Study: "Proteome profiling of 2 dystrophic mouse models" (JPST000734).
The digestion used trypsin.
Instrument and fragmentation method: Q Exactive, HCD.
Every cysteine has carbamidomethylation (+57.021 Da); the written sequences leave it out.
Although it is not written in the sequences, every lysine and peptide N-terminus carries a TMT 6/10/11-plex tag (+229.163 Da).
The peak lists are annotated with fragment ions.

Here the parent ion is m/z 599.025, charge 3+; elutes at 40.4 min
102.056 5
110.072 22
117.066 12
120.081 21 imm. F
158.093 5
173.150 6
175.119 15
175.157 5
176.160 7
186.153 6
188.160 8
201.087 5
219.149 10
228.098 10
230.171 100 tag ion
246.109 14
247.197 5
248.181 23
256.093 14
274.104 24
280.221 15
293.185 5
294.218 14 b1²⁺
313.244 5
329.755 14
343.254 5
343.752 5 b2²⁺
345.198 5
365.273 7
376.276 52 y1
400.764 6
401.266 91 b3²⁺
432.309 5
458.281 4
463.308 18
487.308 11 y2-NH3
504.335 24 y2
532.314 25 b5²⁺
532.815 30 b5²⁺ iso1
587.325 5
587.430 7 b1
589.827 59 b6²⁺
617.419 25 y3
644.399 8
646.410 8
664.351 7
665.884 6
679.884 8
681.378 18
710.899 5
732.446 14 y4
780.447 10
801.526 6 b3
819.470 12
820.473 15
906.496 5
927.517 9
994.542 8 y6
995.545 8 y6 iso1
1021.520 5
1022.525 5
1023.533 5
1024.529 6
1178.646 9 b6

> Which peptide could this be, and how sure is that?
KVDFDDIQK, probability 99%

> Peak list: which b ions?
b1, b2, b3, b5 and b6.

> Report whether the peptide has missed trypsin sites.
1: after K1.

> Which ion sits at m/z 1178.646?
The identity of the m/z 1178.646 peak is b6: the first 6 residues (KVDFDD), charge 1+.